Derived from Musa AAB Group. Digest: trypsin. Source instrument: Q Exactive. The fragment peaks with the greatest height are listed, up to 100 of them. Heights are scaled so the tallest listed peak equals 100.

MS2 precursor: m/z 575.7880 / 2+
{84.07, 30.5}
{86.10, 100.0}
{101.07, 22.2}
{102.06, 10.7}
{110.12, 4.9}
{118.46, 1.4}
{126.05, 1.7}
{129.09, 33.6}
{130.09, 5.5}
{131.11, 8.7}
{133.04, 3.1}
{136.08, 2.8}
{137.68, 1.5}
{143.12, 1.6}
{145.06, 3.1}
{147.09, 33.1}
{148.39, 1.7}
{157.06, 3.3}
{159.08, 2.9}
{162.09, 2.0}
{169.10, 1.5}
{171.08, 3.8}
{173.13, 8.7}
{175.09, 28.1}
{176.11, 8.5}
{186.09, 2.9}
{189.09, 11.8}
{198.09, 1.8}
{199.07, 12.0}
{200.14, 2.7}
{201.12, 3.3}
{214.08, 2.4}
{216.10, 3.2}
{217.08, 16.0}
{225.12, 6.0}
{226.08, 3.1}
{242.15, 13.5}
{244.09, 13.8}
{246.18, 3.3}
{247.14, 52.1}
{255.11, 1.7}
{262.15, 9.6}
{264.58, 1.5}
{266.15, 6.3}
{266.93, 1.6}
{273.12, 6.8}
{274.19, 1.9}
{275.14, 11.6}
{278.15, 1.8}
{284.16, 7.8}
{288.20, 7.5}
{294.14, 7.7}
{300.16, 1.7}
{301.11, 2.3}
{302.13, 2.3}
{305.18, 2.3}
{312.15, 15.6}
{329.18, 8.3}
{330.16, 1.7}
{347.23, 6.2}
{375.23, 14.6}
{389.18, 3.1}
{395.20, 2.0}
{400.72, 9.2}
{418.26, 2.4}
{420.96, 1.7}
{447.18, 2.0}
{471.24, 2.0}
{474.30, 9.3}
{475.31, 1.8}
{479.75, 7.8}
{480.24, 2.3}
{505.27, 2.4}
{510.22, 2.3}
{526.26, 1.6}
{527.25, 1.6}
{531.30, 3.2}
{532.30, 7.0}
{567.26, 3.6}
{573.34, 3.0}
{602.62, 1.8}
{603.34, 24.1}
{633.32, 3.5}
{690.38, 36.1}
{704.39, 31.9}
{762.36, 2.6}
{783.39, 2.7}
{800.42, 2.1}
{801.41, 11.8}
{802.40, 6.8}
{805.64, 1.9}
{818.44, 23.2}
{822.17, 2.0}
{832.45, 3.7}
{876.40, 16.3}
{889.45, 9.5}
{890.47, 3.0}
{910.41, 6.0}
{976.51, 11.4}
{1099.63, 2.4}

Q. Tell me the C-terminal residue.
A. Arginine (R)

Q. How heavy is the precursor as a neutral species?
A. 1149.561 Da, where the mass equals 2 times (m/z − 1.00728).

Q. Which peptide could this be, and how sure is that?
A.
1. SSSGQTEVLSR | 0.99

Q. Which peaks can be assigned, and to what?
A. 86.10 = imm. L/I, 101.07 = imm. Q, 102.06 = imm. E, 157.06 = b2-H2O, 244.09 = b3-H2O, 255.11 = int(SGQ-H2O), 262.15 = y2, 273.12 = int(SGQ), 301.11 = b4-H2O, 312.15 = int(TEV-H2O), 330.16 = int(TEV), 375.23 = y3, 447.18 = b5, 474.30 = y4, 479.75 = y9-H2O++, 480.24 = y9-NH3++, 603.34 = y5, 704.39 = y6, 832.45 = y7, 976.51 = y9

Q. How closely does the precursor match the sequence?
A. The calculated value is m/z 575.7886, and the resulting error is -1.0 ppm.